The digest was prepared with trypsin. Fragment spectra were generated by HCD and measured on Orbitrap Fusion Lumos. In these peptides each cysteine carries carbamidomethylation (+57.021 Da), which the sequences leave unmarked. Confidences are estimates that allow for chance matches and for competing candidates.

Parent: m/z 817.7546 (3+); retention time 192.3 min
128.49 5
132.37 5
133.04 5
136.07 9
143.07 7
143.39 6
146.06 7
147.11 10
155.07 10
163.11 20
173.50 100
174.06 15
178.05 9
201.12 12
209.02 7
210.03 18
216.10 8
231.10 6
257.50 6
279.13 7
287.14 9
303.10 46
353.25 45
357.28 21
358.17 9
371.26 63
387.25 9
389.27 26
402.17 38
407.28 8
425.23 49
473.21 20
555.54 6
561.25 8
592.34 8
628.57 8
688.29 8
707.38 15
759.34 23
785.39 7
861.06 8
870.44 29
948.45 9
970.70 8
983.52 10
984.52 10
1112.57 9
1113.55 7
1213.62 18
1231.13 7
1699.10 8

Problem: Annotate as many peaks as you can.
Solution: {"136.07": "immonium Y", "146.06": "a1+", "147.11": "y1+", "174.06": "b1+", "287.14": "int(ASQ)", "303.10": "b2+", "402.17": "b3+", "473.21": "b4+", "592.34": "y5+", "688.29": "b6+", "707.38": "y6+", "759.34": "b7+", "870.44": "y7+", "983.52": "y8+", "984.52": "y8+ isotope", "1112.57": "y9+", "1213.62": "y10+"}

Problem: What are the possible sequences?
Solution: [+42.0106]-MEVASQALGPLVTELYDVQAFK (confidence 0.99)

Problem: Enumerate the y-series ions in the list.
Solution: y1, y5, y6, y7, y8, y9 and y10.

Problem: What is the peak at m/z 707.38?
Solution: m/z 707.38 is assigned as y6+, that is, the last 6 residues (DVQAFK), charge 1+.